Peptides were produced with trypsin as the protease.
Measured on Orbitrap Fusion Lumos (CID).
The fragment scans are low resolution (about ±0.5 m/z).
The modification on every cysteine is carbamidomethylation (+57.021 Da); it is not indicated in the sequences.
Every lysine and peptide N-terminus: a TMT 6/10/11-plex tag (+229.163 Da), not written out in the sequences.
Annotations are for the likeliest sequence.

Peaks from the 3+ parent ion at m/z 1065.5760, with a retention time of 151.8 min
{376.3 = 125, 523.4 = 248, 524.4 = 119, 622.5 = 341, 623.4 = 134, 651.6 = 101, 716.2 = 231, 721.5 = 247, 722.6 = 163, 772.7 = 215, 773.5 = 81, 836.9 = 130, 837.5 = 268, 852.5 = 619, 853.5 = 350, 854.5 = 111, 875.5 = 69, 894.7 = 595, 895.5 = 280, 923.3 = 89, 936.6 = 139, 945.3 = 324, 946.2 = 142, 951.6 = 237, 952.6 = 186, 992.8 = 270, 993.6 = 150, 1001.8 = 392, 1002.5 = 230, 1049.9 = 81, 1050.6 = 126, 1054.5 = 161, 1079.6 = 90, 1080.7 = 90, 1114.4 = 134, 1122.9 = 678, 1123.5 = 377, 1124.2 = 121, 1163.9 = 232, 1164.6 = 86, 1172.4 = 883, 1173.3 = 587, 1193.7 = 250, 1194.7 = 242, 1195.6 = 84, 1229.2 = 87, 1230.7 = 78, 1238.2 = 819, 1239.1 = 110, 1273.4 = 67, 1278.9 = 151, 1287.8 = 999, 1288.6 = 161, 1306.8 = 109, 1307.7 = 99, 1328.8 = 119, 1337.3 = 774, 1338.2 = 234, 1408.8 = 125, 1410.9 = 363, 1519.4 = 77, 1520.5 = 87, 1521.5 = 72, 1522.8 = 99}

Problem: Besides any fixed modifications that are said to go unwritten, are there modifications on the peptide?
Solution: No, none to report.

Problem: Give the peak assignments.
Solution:
ion	m/z
y1 +K	376.3
y2 +F	523.4
y3 +V	622.5
y4 +V	721.5
y5 +M	852.5
y6 +V	951.6
y7 +Q	1079.6
y8 +N	1193.7
y9 +L	1306.8
y11 +DT	1522.8
b4	875.5
b7 +PEE	1230.7
b8^2 +A	651.6
b10^2 +EL	772.7
b11^2 +E	836.9
b12^2 +D	894.7
b13^2 +T	945.3
b14^2 +L	1001.8
b16^2 +NQ	1122.9
b17^2 +V	1172.4
y3 iso1	623.4
y5 iso1	853.5
y9 iso1	1307.7

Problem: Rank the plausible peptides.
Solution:
1) SSKNPEEAELEDTLNQVMVVFK	99%

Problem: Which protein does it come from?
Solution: Cullin-1 (CUL1, Q13616), residues 433 to 454.

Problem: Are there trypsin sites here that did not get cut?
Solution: 1, located after K3.